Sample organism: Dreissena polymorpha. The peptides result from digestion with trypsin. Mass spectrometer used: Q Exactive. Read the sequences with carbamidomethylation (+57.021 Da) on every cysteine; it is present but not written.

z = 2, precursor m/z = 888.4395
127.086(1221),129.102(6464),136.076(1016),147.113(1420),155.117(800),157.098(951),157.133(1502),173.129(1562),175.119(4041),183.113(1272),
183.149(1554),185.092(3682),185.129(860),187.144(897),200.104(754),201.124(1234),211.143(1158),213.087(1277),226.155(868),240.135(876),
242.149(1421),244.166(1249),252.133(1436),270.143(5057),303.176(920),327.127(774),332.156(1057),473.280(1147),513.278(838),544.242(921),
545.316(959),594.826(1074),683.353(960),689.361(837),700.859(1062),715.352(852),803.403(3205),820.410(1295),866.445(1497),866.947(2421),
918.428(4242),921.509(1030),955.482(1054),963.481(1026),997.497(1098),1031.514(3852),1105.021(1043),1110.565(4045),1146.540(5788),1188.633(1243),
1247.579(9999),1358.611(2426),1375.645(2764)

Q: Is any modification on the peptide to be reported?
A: No modification to report.

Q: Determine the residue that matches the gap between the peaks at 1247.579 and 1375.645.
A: The spacing of 128.066 matches glutamine (Q), whose residue mass is 128.059.

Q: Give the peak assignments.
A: 173.129: a2 | 175.119: y1 | 183.113: b2-H2O | 201.124: b2 | 242.149: internal LQ | 270.143: b3-H2O | 303.176: y2 | 473.280: y4 | 689.361: y6 | 803.403: y7 | 918.428: y8 | 955.482: b9-H2O | 1031.514: y9 | 1146.540: y10 | 1247.579: y11 | 1358.611: y12-NH3 | 1375.645: y12

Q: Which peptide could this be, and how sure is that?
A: ISSLQTDLDNSEAVQR
Assignment confidence: 0.99

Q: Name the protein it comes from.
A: Rab GTPase-binding effector protein 1 (DPMN_015510, A0A9D4N9A3), residues 860 to 875.

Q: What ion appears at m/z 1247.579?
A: m/z: 1247.579 | Ion: y11 | Description: the last 11 residues (TDLDNSEAVQR), charge 1+